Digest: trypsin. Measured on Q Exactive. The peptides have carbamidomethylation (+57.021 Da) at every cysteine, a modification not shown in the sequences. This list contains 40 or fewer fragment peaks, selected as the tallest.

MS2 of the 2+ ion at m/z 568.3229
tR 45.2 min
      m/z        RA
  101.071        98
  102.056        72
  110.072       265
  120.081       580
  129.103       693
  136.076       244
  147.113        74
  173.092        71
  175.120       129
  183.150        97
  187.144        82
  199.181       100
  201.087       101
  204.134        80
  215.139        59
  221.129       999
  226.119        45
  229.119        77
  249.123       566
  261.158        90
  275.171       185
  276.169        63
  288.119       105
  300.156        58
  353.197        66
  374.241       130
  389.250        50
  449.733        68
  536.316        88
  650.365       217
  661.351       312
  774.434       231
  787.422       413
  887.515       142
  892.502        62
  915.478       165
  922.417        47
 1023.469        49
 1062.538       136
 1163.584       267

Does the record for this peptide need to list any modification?
Nope.

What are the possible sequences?
TFIITADVAGK
ID confidence: confident, 99%

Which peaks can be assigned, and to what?
147.113 is y1 +K, 204.134 is y2 +G, 275.171 is y3 +A, 374.241 is y4 +V, 661.351 is y7 +TAD, 774.434 is y8 +I, 887.515 is y9 +I, 249.123 is b2 +TF, 129.103 is y1-H2O, 221.129 is a2, 173.092 is internal-TA, 187.144 is internal-IT-CO, 215.139 is internal-IT, 261.158 is internal-FI, 288.119 is internal-TAD, 120.081 is F immonium

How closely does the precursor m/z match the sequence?
The calculated m/z is 568.3215, so the error is +2.4 ppm.

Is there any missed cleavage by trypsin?
No missed sites.

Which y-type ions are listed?
y1, y2, y3, y4, y7, y8 and y9.